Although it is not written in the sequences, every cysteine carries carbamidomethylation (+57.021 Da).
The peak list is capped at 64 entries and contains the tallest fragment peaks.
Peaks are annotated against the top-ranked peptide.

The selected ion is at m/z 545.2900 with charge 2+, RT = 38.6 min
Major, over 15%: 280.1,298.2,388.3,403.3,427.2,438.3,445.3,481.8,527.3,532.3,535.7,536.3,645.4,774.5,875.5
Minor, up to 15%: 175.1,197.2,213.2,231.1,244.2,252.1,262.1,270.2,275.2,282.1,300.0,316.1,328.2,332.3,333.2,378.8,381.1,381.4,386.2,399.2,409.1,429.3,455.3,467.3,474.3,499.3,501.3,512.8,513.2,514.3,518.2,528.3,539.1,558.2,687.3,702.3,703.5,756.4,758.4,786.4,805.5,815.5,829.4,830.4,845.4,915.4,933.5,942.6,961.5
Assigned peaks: 275.2 [y2 +KK], 332.3 [y3 +G], 403.3 [y4 +A], 532.3 [y5 +E], 645.4 [y6 +I], 774.5 [y7 +E], 875.5 [y8 +T], 438.3 [y8²⁺], 481.8 [y9²⁺ +S], 316.1 [b3 +[Formyl]-VST], 445.3 [b4 +E], 558.2 [b5 +I], 687.3 [b6 +E], 758.4 [b7 +A], 815.5 [b8 +G], 386.2 [y4-NH3], 514.3 [y5-H2O], 756.4 [y7-H2O], 197.2 [b2-H2O], 298.2 [b3-H2O], 427.2 [b4-H2O], 536.3 [precursor-H2O²⁺]
Peptide candidates:
1. [Formyl]-VSTEIEAGKK	90%
Modified residues: formylation on the N-terminus | Monoisotopic mass: 1088.5714 Da | Precursor error: -5.4 ppm | Intensity explained: 60% | Backbone bonds with an ion: 8 of 9 | Observed mass: 1088.565 Da

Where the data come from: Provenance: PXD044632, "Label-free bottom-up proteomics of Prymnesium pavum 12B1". Sampled organism(s): Prymnesium parvum. The sample: strain: 12B1; material: lyophilized cell pellet; extract: tryptic peptides (urea/SDS lysate). Proteins were cut into peptides with trypsin. Acquisition details: instrument Orbitrap Fusion, fragmentation CID. Fragment masses are of low resolution, good to about 0.5 m/z.